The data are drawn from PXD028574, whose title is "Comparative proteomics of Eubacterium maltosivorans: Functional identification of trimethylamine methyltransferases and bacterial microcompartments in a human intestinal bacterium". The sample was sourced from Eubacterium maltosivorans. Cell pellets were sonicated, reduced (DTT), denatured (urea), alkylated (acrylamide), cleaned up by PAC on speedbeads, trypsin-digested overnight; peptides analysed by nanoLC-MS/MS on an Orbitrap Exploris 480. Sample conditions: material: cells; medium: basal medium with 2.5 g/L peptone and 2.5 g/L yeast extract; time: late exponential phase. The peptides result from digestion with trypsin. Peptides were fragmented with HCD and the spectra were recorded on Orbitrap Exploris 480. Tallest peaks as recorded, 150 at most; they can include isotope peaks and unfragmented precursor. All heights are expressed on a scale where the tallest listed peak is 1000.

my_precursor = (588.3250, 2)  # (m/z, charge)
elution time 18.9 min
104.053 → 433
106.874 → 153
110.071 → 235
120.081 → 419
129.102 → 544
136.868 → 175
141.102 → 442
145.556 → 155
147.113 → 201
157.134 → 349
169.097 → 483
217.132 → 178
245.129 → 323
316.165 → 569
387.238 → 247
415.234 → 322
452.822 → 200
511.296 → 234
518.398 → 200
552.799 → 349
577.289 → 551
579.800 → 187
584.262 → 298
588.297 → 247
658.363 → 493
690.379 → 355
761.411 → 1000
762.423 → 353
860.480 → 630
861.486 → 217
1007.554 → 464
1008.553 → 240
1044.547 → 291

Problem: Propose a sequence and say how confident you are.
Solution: APFVAITGTNGK (prob. 0.99)

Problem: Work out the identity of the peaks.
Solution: 120.081 imm(F), 129.102 y1-H2O, 141.102 a2, 147.113 y1, 169.097 b2, 217.132 int PF-CO, 245.129 int PF, 316.165 b3, 387.238 a4, 415.234 b4, 552.799 y11++, 577.289 y6, 579.800 prec-NH3++, 690.379 y7, 761.411 y8, 860.480 y9, 861.486 y9 isotope, 1007.554 y10, 1008.553 y10 isotope

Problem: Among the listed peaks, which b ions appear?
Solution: b2, b3 and b4.

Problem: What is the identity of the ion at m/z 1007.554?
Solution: m/z 1007.554 = y10; the last 10 residues (FVAITGTNGK), charge 1+.

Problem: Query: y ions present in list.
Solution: y1, y6, y7, y8, y9, y10 and y11.